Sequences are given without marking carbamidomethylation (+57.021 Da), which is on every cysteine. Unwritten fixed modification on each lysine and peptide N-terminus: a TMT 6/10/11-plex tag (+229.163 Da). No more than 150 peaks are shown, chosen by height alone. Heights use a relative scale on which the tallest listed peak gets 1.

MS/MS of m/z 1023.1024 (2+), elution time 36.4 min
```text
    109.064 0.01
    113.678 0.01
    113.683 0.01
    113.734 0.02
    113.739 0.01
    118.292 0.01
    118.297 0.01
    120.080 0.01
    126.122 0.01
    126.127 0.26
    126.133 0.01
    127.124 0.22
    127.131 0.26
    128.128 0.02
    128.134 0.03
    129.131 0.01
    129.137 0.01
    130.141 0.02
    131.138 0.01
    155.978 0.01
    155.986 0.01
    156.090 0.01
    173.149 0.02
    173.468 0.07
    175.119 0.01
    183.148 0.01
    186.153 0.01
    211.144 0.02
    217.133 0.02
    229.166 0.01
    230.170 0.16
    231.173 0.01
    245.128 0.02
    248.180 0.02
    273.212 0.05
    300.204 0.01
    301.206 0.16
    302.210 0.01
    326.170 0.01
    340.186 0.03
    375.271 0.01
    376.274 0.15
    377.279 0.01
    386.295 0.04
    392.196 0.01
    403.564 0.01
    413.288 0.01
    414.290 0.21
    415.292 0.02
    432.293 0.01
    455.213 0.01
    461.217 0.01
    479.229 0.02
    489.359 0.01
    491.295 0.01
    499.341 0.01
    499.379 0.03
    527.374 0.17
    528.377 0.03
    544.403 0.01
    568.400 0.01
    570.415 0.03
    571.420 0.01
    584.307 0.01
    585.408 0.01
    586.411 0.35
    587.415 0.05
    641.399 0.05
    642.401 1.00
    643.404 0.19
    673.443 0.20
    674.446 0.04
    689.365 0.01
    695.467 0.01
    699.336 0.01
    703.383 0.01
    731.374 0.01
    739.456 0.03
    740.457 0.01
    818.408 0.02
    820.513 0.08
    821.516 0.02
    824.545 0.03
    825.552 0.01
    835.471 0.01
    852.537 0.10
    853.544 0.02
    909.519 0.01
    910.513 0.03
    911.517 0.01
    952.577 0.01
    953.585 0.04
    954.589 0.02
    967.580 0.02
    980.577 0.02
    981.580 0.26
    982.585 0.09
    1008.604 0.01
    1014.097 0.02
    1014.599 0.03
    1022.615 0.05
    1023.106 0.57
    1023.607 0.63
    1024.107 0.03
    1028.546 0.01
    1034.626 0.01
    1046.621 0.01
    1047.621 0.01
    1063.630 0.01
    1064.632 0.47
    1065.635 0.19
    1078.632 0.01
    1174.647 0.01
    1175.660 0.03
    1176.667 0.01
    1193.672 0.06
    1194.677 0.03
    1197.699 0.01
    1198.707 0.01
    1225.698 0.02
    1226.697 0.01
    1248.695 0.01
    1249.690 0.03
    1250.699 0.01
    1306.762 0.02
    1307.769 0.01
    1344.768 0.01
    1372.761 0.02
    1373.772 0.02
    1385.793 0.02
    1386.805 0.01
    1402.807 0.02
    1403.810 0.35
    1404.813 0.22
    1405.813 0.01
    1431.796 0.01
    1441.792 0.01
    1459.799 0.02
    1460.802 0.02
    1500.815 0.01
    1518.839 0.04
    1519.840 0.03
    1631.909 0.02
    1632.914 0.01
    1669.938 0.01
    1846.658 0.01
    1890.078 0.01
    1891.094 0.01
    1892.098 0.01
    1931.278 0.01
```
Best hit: ALLDPLEPFFSPLK
Certainty: very high, 99%
Could also be: none found
Molecular formula: C94[13C]8H159N17[15N]2O24 | Monoisotopic mass: 2044.2014 Da | Error: -5.5 ppm | Backbone bonds with an ion: 13 of 13 | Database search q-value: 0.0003 | Protein: DUF2264 domain-containing protein (CTHT_0028140, G0S7H3) | Species: Chaetomium thermophilum | Observed mass: 2044.190 Da | Residues whose order the peaks leave open: none
Annotation:
376.274	y1
489.359	y2
586.411	y3
673.443	y4
820.513	y5
967.580	y6
1064.632	y7
1193.672	y8
1306.762	y9
1403.810	y10
1518.839	y11
1631.909	y12
301.206	b1
414.290	b2
527.374	b3
642.401	b4
739.456	b5
852.537	b6
981.580	b7
1078.632	b8
1225.698	b9
1372.761	b10
1459.799	b11
1669.938	b13
568.400	y3-H2O
1046.621	y7-H2O
1175.660	y8-H2O
1385.793	y10-H2O
1500.815	y11-H2O
1441.792	b11-H2O
273.212	a1
386.295	a2
499.379	a3
824.545	a6
953.585	a7
1197.699	a9
1344.768	a10
1431.796	a11
1014.097	precursor-H2O++
1023.106	precursor++
183.148	int(PL-CO)
211.144	int(PL)
217.133	int(PF-CO)
245.128	int(PF)
326.170	int(LDP)
340.186	int(PLE)
392.196	int(PFF)
455.213	int(DPLE)
479.229	int(PFFS)
584.307	int(PLEPF)
689.365	int(PFFSPL)
731.374	int(PLEPFF)
120.080	imm. F
230.170	tag ion
126.122	reporter
126.127	reporter
126.133	reporter
127.124	reporter
127.131	reporter
128.128	reporter
128.134	reporter
129.131	reporter
129.137	reporter
130.141	reporter
131.138	reporter
231.173	tag ion M+1
302.210	b1 M+1
377.279	y1 M+1
415.292	b2 M+1
528.377	b3 M+1
587.415	y3 M+1
643.404	b4 M+1
674.446	y4 M+1
740.457	b5 M+1
821.516	y5 M+1
825.552	a6 M+1
853.544	b6 M+1
954.589	a7 M+1
982.585	b7 M+1
1014.599	precursor-H2O++ M+1
1023.607	precursor++ M+1
1024.107	precursor++ M+2
1047.621	y7-H2O M+1
1065.635	y7 M+1
1176.667	y8-H2O M+1
1194.677	y8 M+1
1198.707	a9 M+1
1226.697	b9 M+1
1307.769	y9 M+1
1373.772	b10 M+1
1386.805	y10-H2O M+1
1404.813	y10 M+1
1405.813	y10 M+2
1460.802	b11 M+1
1519.840	y11 M+1
1632.914	y12 M+1

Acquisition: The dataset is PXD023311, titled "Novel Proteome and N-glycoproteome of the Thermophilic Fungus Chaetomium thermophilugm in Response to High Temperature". The sample originates from Thermochaetoides thermophila. Sample details: strain: CGMCC 3.17990; material: mycelium; medium: CCM medium; time: 3 days growth; temperature: 30, 50 and 55 °C mixed in one TMT set; fraction: 18. Cleavage enzyme: trypsin. Tandem mass spectra were obtained on Q Exactive Plus by means of HCD fragmentation.